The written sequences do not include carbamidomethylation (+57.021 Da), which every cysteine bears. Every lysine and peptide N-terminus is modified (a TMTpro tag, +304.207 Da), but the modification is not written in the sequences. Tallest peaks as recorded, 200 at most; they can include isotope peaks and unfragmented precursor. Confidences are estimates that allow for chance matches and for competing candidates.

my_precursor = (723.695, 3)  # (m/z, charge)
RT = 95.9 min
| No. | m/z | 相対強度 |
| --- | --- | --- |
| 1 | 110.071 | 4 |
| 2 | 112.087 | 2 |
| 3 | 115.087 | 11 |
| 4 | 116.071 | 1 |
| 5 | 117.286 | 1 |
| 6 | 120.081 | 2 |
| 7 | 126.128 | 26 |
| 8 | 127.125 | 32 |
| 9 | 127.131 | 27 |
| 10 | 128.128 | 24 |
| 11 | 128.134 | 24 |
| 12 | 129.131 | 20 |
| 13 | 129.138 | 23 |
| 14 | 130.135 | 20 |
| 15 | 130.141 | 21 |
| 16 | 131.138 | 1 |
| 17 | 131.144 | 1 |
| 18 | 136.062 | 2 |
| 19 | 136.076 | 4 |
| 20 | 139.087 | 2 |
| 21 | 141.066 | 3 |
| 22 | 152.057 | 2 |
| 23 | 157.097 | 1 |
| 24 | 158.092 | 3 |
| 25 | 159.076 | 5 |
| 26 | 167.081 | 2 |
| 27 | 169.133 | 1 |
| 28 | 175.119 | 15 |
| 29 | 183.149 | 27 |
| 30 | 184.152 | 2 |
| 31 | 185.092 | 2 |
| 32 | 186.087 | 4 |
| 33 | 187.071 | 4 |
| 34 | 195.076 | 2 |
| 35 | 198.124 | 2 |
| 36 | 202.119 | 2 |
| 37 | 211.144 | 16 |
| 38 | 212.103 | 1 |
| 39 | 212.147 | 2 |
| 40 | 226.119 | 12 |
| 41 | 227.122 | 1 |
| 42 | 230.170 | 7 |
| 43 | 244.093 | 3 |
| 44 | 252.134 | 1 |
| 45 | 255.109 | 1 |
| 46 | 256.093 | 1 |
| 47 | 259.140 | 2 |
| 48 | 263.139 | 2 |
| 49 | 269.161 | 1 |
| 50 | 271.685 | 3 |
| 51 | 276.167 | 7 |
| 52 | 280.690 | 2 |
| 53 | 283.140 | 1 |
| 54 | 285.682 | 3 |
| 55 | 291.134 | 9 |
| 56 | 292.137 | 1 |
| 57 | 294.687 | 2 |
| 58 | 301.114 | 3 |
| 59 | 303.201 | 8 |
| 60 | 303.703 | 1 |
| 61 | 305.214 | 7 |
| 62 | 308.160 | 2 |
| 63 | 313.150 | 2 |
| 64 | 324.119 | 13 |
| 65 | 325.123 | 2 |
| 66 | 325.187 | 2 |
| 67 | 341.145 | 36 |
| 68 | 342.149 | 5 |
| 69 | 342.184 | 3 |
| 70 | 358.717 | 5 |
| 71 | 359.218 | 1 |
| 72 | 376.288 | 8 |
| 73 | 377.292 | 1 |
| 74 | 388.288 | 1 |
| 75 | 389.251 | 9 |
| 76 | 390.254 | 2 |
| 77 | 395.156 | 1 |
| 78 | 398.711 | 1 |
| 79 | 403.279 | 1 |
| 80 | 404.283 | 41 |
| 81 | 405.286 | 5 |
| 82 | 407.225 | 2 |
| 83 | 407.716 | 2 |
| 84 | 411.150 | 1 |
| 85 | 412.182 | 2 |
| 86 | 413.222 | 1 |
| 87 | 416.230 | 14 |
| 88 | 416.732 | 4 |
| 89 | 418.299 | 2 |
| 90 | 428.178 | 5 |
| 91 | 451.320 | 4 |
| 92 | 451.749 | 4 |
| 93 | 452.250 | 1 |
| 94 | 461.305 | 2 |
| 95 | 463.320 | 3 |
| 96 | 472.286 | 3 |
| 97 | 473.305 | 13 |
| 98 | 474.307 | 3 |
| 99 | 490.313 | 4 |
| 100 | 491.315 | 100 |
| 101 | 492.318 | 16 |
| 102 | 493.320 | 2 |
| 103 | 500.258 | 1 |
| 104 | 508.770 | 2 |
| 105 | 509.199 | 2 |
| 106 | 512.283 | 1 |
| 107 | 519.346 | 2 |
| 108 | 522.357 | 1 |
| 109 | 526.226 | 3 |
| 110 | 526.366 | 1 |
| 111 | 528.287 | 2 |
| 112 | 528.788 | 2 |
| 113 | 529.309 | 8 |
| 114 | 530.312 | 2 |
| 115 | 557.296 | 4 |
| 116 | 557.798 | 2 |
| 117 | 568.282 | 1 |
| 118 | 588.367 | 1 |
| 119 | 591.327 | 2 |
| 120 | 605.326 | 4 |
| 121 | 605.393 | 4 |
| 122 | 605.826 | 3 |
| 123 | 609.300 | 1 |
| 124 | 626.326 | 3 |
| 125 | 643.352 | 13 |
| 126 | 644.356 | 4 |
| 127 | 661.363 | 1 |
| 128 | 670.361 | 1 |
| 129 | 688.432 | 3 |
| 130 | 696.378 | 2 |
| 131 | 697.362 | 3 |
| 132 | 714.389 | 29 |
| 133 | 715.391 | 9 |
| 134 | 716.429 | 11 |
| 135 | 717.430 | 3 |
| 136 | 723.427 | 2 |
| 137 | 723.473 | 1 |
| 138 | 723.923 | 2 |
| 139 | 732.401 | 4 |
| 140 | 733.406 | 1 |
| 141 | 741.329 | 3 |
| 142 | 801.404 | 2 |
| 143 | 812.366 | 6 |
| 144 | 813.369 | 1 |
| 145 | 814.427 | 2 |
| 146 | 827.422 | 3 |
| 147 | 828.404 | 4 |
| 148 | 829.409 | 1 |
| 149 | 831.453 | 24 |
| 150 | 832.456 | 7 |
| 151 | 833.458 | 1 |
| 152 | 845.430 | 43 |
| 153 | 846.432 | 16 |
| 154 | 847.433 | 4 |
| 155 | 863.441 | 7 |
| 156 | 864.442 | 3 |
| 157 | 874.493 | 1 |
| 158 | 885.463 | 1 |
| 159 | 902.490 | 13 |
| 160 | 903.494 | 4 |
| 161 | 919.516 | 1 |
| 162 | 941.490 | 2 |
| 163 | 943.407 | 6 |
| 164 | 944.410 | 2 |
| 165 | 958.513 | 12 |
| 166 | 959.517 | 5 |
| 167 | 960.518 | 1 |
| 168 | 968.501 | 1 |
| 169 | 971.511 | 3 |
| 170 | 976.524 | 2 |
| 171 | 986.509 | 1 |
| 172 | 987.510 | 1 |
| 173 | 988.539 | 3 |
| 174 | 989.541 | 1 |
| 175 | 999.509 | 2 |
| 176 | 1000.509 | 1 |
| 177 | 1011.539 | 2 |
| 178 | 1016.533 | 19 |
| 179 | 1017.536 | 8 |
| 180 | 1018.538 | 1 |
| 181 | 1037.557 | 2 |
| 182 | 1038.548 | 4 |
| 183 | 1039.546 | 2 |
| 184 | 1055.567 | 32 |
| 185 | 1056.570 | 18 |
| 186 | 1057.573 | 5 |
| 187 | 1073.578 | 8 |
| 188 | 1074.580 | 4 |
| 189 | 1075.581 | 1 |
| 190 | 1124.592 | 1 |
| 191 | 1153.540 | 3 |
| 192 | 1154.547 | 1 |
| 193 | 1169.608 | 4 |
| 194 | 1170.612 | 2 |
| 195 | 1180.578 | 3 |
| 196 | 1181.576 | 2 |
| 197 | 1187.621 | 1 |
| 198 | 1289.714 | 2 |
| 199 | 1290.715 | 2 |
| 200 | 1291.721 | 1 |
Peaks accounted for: 175.119 (y1 +R), 276.167 (y2 +T), 389.251 (y3 +L), 741.329 (y6 +NGT(+79.97)), 812.366 (y7 +A), 943.407 (y8 +M), 1153.540 (y10 +PL), 404.283 (b1 +V), 491.315 (b2 +S), 588.367 (b3 +P), 716.429 (b4 +Q), 831.453 (b5 +D), 902.490 (b6 +A), 1016.533 (b7 +N), 158.092 (y1-NH3), 259.140 (y2-NH3), 472.286 (y4-H3PO4), 529.309 (y5-H3PO4), 643.352 (y6-H3PO4), 714.389 (y7-H3PO4), 845.430 (y8-H3PO4), 958.513 (y9-H3PO4), 1055.567 (y10-H3PO4), 528.287 (y10-H3PO4^2), 1169.608 (y11-H3PO4), 473.305 (b2-H2O), 814.427 (b5-NH3), 885.463 (b6-NH3), 999.509 (b7-NH3), 376.288 (a1), 463.320 (a2), 688.432 (a4), 874.493 (a6), 988.539 (a7), 157.097 (int(SP-CO)), 159.076 (int(DA-CO)), 167.081 (int(SP-H2O)), 183.149 (int(PL-CO)), 185.092 (int(SP)), 186.087 (int(AN)), 187.071 (int(DA)), 198.124 (int(PQ-CO)), 211.144 (int(PL)), 212.103 (int(NP)), 226.119 (int(PQ)), 244.093 (int(QD)), 283.140 (int(ANP)), 301.114 (int(DAN)), 313.150 (int(SPQ)), 325.187 (int(NPL)), 341.145 (int(PQD)), 342.184 (int(PLM)), 412.182 (int(PQDA)), 413.222 (int(PLMA)), 428.178 (int(SPQD)), 526.226 (int(PQDAN)), 112.087 (imm(R-NH3)), 305.214 (cleaved tag), 126.128 (reporter ion), 127.125 (reporter ion), 127.131 (reporter ion), 128.128 (reporter ion), 128.134 (reporter ion), 129.131 (reporter ion), 129.138 (reporter ion), 130.135 (reporter ion), 130.141 (reporter ion), 131.138 (reporter ion), 131.144 (reporter ion), 184.152 (int(PL-CO)+i), 212.147 (int(PL)+i), 227.122 (int(PQ)+i), 342.149 (int(PQD)+i), 377.292 (a1+i), 390.254 (y3+i), 405.286 (b1+i), 474.307 (b2-H2O+i), 492.318 (b2+i), 493.320 (b2+2i), 528.788 (y10-H3PO4^2+i), 530.312 (y5-H3PO4+i), 644.356 (y6-H3PO4+i), 715.391 (y7-H3PO4+i), 717.430 (b4+i), 813.369 (y7+i), 832.456 (b5+i), 833.458 (b5+2i), 846.432 (y8-H3PO4+i), 847.433 (y8-H3PO4+2i), 903.494 (b6+i), 944.410 (y8+i), 959.517 (y9-H3PO4+i), 960.518 (y9-H3PO4+2i), 989.541 (a7+i), 1000.509 (b7-NH3+i), 1017.536 (b7+i), 1018.538 (b7+2i), 1056.570 (y10-H3PO4+i), 1057.573 (y10-H3PO4+2i), 1154.547 (y10+i), 1170.612 (y11-H3PO4+i)
Top candidate: VSPQDANPLMANGT(+79.97)LTR
Conf.: high
Modified residues: phosphorylation on T14
Matched intensity: 78%
Backbone bonds with an ion: 13 of 16
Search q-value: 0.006
Protein: Catenin delta-1 (CTNND1, O60716)
Residues whose order the peaks leave open: P8-L9, N12-T14

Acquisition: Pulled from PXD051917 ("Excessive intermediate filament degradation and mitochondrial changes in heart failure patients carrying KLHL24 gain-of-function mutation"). organism=Homo sapiens. Digest: trypsin. Fragmentation by HCD; spectra measured on Orbitrap Exploris 480.